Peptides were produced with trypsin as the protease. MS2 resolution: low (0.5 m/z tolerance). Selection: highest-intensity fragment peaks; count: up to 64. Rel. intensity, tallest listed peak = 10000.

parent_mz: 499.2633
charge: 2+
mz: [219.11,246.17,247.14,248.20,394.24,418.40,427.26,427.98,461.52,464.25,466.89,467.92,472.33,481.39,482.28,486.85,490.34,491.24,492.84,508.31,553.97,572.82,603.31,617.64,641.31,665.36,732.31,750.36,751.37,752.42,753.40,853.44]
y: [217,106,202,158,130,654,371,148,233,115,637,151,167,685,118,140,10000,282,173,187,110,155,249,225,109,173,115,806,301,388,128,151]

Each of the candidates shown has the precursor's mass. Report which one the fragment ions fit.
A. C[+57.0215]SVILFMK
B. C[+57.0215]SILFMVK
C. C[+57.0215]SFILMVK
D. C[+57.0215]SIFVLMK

C, i.e. C[+57.0215]SFILMVK. Series b and y, matched ions: 3 for A, 4 for B, 7 for C and 4 for D.

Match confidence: 98%
Fragment ions: y6 (750.36), y6 isotope (751.37), b6 (752.42), b6 isotope (753.40)